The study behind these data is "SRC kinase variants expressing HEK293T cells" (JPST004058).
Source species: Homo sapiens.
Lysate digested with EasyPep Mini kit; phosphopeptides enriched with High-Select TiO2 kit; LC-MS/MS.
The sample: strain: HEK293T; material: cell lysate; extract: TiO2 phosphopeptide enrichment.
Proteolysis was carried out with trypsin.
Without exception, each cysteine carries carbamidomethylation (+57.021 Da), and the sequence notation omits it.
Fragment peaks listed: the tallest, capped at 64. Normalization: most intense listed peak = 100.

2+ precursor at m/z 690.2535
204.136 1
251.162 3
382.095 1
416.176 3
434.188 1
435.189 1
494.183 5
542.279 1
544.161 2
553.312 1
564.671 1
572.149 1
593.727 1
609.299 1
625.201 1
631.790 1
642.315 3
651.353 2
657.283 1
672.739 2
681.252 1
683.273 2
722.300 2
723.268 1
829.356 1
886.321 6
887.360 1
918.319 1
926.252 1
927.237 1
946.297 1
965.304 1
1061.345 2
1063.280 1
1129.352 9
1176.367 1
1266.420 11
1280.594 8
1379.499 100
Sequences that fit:
- LHY[Phospho]YCEDDGK: high
Modified residues: phosphorylation on Y3 | Molecular formula: C56H79N14O23PS | Intensity explained: 78% | Cleavages seen: 7 of 9 | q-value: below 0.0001 | Observed mass: 1378.492 Da
Ion assignments:
y2	204.136
y4	434.188
y6	723.268
y7	886.321
y8	1129.352
y9	1266.420
b3	494.183
b7	1061.345
b8	1176.367
y4-18	416.176
y9-17(2+)	625.201
precursor-18(2+)	681.252
precursor	1379.499
HY[Phospho]Y internal	544.161